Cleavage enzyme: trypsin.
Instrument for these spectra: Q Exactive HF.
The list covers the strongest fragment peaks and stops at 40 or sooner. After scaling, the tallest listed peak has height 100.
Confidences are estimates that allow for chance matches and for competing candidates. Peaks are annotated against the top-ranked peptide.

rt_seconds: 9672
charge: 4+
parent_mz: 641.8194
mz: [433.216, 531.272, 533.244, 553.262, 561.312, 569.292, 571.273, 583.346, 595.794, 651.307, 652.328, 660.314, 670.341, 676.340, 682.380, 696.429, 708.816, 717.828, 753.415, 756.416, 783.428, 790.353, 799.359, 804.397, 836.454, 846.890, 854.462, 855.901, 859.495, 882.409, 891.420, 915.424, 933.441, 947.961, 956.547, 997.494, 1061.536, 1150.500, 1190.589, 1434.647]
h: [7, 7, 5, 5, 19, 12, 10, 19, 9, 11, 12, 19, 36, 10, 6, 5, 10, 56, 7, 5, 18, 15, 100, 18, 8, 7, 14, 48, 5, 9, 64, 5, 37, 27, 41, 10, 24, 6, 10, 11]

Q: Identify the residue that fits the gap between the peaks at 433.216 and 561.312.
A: The match is lysine (K): gap 128.096, residue mass 128.095.

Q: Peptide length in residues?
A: 23 residues.

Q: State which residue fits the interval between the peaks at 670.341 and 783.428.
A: The separation is 113.087, consistent with leucine or isoleucine (L/I) at residue mass 113.084.

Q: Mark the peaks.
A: 433.216 is y4; 561.312 is y5; 676.340 is y6; 804.397 is y7; 933.441 is y8; 1061.536 is y9; 531.272 is y9(2+); 595.794 is y10(2+); 660.314 is y11(2+); 1434.647 is y12; 717.828 is y12(2+); 799.359 is y13(2+); 533.244 is y13(3+); 855.901 is y14(2+); 891.420 is y15(2+); 947.961 is y16(2+); 997.494 is y17(2+); 571.273 is b6; 670.341 is b7; 783.428 is b8; 854.462 is b9; 915.424 is y8-H2O; 651.307 is y11-H2O(2+); 708.816 is y12-H2O(2+); 790.353 is y13-H2O(2+); 846.890 is y14-H2O(2+); 882.409 is y15-H2O(2+); 553.262 is b6-H2O; 652.328 is b7-H2O; 836.454 is b9-H2O; 569.292 is internal-PN[Deamidated]GSIV

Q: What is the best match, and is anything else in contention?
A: TPN[Deamidated]GSIVIALYDEEKEQDKGNSR
Posterior probability: 90%

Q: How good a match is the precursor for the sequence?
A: The calculated m/z is 641.8173, so the error is +3.2 ppm.

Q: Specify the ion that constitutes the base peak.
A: m/z 799.359, ion y13(2+), the last 13 residues (YDEEKEQDKGNSR), charge 2+.

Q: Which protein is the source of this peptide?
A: Profilin (TGVEG_293690, A0A125YS71, Toxoplasma gondii), residues 128 to 150 (not unique: other genes encoding it, 1).

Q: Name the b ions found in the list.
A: b6, b7, b8 and b9.